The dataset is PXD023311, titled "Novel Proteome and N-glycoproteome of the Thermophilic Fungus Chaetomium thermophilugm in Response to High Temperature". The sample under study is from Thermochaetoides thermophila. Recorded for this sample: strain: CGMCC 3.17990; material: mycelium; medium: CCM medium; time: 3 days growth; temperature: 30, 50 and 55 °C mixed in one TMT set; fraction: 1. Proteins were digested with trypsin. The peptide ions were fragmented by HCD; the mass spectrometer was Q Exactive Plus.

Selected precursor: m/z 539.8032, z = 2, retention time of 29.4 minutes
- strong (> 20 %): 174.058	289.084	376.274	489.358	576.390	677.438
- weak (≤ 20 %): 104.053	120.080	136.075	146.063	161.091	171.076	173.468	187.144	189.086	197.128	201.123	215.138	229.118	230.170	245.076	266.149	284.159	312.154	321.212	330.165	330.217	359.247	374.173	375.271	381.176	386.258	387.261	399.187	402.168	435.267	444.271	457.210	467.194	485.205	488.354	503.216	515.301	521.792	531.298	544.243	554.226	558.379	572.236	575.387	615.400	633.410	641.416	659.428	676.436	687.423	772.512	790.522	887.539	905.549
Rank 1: (+42.01)-MDLTSLK(+229.16) [99%]
Modified residues: acetylation on the N-terminus and a TMT 6/10/11-plex tag on K7
Precursor mass error: -2.3 ppm
Matched intensity: 89%
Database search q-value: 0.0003
Residues the ladder does not order: none
Explained peaks: imm M (104.053), a1 (146.063), int TS-CO (161.091), int TS-H2O (171.076), b1 (174.058), int LT-CO (187.144), int TS (189.086), int LT-H2O (197.128), int SL (201.123), int LT (215.138), int DL (229.118), whole tag (230.170), b2 (289.084), int DLT-H2O (312.154), int DLT (330.165), y4-H2O++ (330.217), y1-NH3 (359.247), a3 (374.173), y1 (376.274), b3 (402.168), y6-H2O++ (444.271), b4-H2O (485.205), y2 (489.358), b4 (503.216), y3-H2O (558.379), b5-H2O (572.236), y3 (576.390), y4-H2O (659.428), y4 (677.438), y5-H2O (772.512), y5 (790.522), y6-H2O (887.539), y6 (905.549)